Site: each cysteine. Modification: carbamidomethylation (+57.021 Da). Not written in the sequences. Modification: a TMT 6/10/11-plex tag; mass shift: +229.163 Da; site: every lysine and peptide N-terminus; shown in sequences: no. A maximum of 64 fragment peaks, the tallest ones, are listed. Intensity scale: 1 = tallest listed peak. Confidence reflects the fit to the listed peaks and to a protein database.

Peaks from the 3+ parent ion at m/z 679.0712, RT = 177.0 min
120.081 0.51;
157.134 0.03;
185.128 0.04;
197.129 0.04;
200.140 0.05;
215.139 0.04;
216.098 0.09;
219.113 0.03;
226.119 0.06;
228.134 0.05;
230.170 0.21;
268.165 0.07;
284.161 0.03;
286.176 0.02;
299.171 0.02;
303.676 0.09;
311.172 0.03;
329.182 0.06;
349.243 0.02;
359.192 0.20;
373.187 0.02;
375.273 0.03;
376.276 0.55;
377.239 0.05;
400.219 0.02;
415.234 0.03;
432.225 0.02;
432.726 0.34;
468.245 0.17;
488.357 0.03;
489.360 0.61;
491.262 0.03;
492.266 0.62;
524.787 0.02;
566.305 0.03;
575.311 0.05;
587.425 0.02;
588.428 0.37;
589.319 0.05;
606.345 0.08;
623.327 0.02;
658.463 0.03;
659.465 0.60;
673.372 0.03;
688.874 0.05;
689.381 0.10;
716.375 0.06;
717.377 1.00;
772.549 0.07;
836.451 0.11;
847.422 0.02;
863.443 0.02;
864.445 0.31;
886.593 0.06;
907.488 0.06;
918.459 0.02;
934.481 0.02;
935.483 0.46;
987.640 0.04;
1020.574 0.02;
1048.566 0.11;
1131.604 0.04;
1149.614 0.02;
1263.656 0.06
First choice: FDPQFALTNIAVLK
P(correct): 0.99
PTMs: only the fixed ones | Theoretical neutral mass: 2034.1919 Da | Precursor error: -0.1 ppm | Intensity explained: 83% | Backbone bonds with an ion: 13 of 13 | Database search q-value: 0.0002 | Protein's organism: Homo sapiens | Residues whose order the peaks leave open: none
Ions assigned: 120.081 [imm F], 157.134 [int AL-CO], 185.128 [int AL], 197.129 [int LT-H2O], 200.140 [int NI-CO], 215.139 [int LT], 216.098 [int TN], 219.113 [int FA], 226.119 [int PQ], 228.134 [int NI], 230.170 [whole tag], 268.165 [int ALT-H2O], 286.176 [int ALT], 299.171 [int NIA], 311.172 [int LTN-H2O], 329.182 [int LTN], 349.243 [a1], 373.187 [int PQF], 376.276 [y1], 377.239 [b1], 400.219 [int ALTN], 489.360 [y2], 492.266 [b2], 588.428 [y3], 589.319 [b3], 659.465 [y4], 689.381 [a4], 717.377 [b4], 772.549 [y5], 836.451 [a5], 847.422 [b5-NH3], 864.445 [b5], 886.593 [y6], 907.488 [a6], 918.459 [b6-NH3], 935.483 [b6], 987.640 [y7], 1020.574 [a7], 1048.566 [b7], 1131.604 [b8-H2O], 1149.614 [b8], 1263.656 [b9]

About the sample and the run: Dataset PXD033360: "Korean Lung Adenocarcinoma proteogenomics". The sample was sourced from Homo sapiens. The proteins had been digested by trypsin. These are HCD spectra acquired on Q Exactive.